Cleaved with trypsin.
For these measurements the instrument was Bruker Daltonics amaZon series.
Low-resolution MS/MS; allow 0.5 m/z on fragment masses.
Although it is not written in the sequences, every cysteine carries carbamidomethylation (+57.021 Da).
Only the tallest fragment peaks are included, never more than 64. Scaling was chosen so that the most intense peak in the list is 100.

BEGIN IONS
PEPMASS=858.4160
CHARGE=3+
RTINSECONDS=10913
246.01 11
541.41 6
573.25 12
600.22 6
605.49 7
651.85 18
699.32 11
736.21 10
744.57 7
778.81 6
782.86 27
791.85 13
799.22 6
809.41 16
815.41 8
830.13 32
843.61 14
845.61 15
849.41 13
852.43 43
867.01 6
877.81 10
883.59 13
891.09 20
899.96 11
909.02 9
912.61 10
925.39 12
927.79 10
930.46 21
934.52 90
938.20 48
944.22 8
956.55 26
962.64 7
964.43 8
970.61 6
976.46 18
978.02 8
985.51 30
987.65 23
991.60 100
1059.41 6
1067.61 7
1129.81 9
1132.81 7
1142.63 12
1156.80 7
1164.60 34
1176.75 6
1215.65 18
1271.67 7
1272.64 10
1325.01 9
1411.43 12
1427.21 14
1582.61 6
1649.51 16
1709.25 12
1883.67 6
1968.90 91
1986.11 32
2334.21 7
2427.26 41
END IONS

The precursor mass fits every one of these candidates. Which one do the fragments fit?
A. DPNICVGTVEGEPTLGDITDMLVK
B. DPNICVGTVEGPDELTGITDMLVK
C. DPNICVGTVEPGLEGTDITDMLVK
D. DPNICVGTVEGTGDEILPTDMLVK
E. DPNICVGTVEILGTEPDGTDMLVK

Answer: A
Matched fragment ions of the b and y series: 19 for A, 15 for B, 14 for C, 14 for D and 13 for E.

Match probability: 0.99
Fragment ions: y4^2 (246.01); b5 (600.22); y5 (605.49); y12^2 (651.85); b6 (699.32); y14-H2O^2 (736.21); b15-H2O^2 (782.86); b15^2 (791.85); y15^2 (809.41); precursor-H2O^3 (852.43); b17^2 (877.81); b18-H2O^2 (925.39); y8 or b18^2 (934.52); y18^2 (938.20); b9 (956.55); y19^2 (987.65); y9 (991.60); b11 (1142.63); b22^2 (1164.60); b12 (1271.67); b19 (1968.90); b23 (2427.26)